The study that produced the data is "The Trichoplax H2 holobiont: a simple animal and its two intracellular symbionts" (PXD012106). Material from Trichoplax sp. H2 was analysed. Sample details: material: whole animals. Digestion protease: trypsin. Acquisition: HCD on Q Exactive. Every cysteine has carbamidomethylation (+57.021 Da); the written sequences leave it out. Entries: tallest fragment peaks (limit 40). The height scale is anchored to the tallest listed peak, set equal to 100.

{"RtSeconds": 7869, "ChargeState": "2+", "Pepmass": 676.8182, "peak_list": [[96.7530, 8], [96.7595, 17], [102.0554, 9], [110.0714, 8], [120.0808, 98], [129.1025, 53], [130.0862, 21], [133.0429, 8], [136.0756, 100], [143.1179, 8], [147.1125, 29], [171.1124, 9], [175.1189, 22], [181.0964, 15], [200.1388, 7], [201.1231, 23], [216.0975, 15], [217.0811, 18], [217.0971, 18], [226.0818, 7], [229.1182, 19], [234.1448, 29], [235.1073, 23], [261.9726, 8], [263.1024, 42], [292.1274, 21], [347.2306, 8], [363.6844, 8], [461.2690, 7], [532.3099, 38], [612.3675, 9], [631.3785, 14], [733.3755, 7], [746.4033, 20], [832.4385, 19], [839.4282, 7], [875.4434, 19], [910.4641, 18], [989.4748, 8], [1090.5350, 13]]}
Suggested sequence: FDTNEDVANLSK
Chance of being right: 99%
Other possibilities: nothing close
Formula: C57H89N15O23 | Monoisotopic mass: 1351.6256 Da | Precursor error: -2.8 ppm | Intensity explained: 61% | Bonds covered: 10 of 11 | From protein: TOG domain-containing protein (TRIADDRAFT_58366, B3S1W8) | Neutral mass: 1351.622 Da
Annotation:
102.0554  immonium E
120.0808  immonium F
129.1025  y1-H2O
130.0862  y1-NH3
143.1179  internal-VA-CO
147.1125  y1
171.1124  internal-VA
201.1231  internal-LS
216.0975  internal-TN
217.0811  internal-DT
234.1448  y2
235.1073  a2
263.1024  b2
347.2306  y3
461.2690  y4
532.3099  y5
631.3785  y6
746.4033  y7
875.4434  y8
989.4748  y9
1090.5350  y10